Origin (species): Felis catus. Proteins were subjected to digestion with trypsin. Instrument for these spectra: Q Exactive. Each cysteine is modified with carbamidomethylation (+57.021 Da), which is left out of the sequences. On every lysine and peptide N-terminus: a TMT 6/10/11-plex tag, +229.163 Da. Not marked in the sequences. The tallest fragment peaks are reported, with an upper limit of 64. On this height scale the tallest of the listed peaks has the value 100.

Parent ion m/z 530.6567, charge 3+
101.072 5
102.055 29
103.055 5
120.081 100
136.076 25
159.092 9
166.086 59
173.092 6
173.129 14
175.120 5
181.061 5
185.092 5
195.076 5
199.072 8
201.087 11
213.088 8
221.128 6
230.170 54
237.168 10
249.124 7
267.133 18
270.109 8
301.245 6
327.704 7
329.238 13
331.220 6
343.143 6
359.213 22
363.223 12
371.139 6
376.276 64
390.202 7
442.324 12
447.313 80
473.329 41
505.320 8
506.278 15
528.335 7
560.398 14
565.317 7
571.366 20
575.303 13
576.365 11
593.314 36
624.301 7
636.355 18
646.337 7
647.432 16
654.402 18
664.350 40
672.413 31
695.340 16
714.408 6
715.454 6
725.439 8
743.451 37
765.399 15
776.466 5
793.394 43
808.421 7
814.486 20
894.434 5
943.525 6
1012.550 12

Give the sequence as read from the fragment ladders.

Precursor at m/z 530.6567 and 3+, hence neutral mass 1588.948 Da.

y series, read from the C-terminus, starting from water plus a proton (19.018):
y1 376.276: +357.258 = K(+229.16)
y2 447.313: +71.037 = A
y3 560.398: +113.085 = L/I
y4 647.432: +87.034 = S
y5 776.466: +129.034 = E
What remains between the final y ion and the whole peptide (MH+)? 813.49 = a gap of unknown composition

b ladder as read from the N-terminus, with a proton (1.007) as the base:
b1 329.238: +328.231 = V with the terminal +229.16
b2 442.324: +113.086 = L/I
b3 571.366: +129.042 = E
b4 672.413: +101.047 = T
b5 743.451: +71.038 = A
b6 814.486: +71.035 = A
b7 943.525: +129.039 = E

The peptide that matches is VLETAAESLAK, with a calculated mass of 1588.944 Da. Caveat: nothing in these steps tells L from I.

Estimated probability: 0.99
Fragment assignments:
* 102.055 = immonium E
* 230.170 = intact tag
* 301.245 = a1
* 329.238 = b1
* 376.276 = y1
* 442.324 = b2
* 447.313 = y2
* 560.398 = y3
* 571.366 = b3
* 647.432 = y4
* 654.402 = b4-H2O
* 672.413 = b4
* 715.454 = a5
* 725.439 = b5-H2O
* 743.451 = b5
* 776.466 = y5
* 814.486 = b6
* 943.525 = b7
* 1012.550 = b8-H2O